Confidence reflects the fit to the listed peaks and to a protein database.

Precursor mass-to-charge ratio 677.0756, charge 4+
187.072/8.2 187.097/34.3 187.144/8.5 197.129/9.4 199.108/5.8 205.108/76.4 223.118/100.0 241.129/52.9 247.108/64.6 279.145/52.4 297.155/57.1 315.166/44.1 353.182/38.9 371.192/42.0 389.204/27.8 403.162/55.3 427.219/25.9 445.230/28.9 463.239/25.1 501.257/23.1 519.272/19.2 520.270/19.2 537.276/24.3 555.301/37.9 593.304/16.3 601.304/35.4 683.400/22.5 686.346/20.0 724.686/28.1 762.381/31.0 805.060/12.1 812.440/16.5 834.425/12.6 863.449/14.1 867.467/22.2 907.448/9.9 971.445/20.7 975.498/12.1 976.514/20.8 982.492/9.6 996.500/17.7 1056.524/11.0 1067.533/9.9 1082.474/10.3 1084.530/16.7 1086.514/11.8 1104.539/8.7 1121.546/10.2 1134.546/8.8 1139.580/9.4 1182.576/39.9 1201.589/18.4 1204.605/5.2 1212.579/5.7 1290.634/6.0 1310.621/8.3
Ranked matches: {"EYQLDNEVRDELPEYEKGHVSR": 0.99}
Intensity explained: 35%; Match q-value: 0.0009; Taxon: Plasmodium falciparum; Observed mass: 2704.273 Da
Interpreted peaks: y5 555.301, y6 683.400, y7 812.440, y8 975.498, y9 1104.539, y10 1201.589, y10 2+ 601.304, y15 2+ 907.448, y17 3+ 686.346, y18 2+ 1086.514, y18 3+ 724.686, y19 3+ 762.381, y20 3+ 805.060, y4-NH3 2+ 241.129, y19-NH3 2+ 1134.546, b3-H2O 403.162, int. EKG-H2O 297.155, int. EKG 315.166

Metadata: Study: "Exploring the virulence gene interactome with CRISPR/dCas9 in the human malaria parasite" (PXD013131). The analysed material came from Plasmodium falciparum 3D7. Enzyme used for proteolysis: trypsin. For these measurements the instrument was Q Exactive HF-X and fragmentation was done by HCD.